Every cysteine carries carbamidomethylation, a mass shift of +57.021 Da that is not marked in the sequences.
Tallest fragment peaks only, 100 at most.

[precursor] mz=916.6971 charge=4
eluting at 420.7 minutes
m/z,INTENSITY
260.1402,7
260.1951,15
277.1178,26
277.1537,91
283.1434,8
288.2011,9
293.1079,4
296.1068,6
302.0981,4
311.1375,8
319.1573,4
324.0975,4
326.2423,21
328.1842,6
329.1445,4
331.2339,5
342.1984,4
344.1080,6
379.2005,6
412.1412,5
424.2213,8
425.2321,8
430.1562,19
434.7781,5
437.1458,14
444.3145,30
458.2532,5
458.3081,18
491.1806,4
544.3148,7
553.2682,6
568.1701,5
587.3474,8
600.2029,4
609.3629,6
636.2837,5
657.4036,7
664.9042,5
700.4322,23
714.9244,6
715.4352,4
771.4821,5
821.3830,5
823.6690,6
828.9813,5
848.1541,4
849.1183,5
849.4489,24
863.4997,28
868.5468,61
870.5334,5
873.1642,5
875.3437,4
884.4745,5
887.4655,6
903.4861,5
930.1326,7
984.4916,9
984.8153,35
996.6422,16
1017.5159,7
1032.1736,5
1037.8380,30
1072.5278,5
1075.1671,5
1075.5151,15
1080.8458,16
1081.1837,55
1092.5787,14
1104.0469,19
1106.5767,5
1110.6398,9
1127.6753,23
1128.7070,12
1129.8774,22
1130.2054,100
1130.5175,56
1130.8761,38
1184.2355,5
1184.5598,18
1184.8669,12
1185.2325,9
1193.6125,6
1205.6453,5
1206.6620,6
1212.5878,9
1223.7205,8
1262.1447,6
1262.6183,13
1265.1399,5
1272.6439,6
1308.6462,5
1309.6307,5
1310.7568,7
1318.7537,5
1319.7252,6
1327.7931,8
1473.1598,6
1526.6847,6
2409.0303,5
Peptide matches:
- IYFECYEDQPERFDDDITSIMKPLVDLALK | 0.99
Elemental formula: C165H251N37O53S2
Explained intensity: 39%
Bonds covered: 16 of 29
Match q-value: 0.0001
Source protein: phosphoglucomutase (alpha-D-glucose-1,6-bisphosphate-dependent) (TRIADDRAFT_29275, B3S4S6)
Observed mass: 3662.759 Da
Order not fixed by the main ion series: E7-D15, D16-I17, S19-I20, L24-D26, L29-K30
Assignments: 277.1537 is b2+ | 868.5468 is y8+ | 1081.1837 is y27+++ 13C | 1037.8380 is y26+++ | 444.3145 is y4+ | 1127.6753 is y10+ | 1129.8774 is y28+++ | 1184.5598 is y29+++ 13C | 996.6422 is y9+ | 1080.8458 is y27+++ | 260.1951 is y2+ | 437.1458 is internal FEC | 1110.6398 is y10-NH3+ | 984.4916 is y25+++ | 1223.7205 is y11-NH3+ | 424.2213 is b3+ | 1327.7931 is y12+ | 930.1326 is y24+++ | 1310.7568 is y12-NH3+ | 553.2682 is b4+ | 714.9244 is y13++ | 609.3629 is internal PLVDLA | 328.1842 is internal LVD | 331.2339 is y3+ | 434.7781 is y8++ | 828.9813 is y15++ | 1184.2355 is y29+++ | 568.1701 is internal CYED | 771.4821 is y7+
Probable second peptide in the scan: LLVLDEADKLLSMDSNEYLEGLIR [z=3] - 288.2011 is y2+ | 326.2423 is b3+ | 458.3081 is y4+ | 587.3474 is y5+ | 700.4322 is y6+ | 863.4997 is y7+ | 1106.5767 is y9+ | 1193.6125 is y10+ | 1308.6462 is y11+

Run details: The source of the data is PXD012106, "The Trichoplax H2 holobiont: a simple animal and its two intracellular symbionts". In terms of species, the sample is from Trichoplax sp. H2. Experimental condition: material: whole animals. Protease used: trypsin. The peptide ions were fragmented by HCD; the mass spectrometer was Q Exactive.